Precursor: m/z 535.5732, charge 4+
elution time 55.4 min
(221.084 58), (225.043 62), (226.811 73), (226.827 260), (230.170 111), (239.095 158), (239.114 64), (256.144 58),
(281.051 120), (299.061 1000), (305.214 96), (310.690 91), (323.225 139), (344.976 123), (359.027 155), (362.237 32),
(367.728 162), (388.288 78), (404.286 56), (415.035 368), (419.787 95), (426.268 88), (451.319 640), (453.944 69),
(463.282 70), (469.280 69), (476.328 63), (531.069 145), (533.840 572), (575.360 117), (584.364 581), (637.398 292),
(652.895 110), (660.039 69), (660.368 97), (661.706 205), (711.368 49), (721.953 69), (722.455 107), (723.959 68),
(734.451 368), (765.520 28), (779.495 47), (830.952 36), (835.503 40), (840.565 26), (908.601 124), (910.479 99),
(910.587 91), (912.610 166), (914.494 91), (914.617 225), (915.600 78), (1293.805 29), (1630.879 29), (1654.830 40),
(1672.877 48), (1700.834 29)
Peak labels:
y1+	451.32
y2+	637.40
y3+	734.45
y3++	367.73
y4+	835.50
b2++	419.79
b3++	476.33
b4++	533.84
b5++	584.36
b6++	652.90
b7+++	469.28
y2-NH3++	310.69
b5-H2O++	575.36
prec-H2O++++	531.07
intact tag	305.21
Best match: [TMTpro]-TK[TMTpro]IDTHTPWK[TMTpro] - secure
Formula: C80[13C]21H162N18[15N]6O25
Precursor mass error: -1.5 ppm
Share of listed intensity explained: 41%
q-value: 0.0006
Neutral mass: 2138.264 Da
Stretches of unproven order: T1-K2

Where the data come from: Source species: Bdellovibrio bacteriovorus HD100. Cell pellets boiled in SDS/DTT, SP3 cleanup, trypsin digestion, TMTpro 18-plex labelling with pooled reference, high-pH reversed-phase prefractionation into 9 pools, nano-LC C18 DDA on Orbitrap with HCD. Sample conditions: strain: HD100 and K-12 MG1655; material: cell pellet; genotype: wild type; medium: Ca/HEPES buffer. Peptides were generated by digestion with trypsin. Note that the instrument was Orbitrap Fusion Lumos.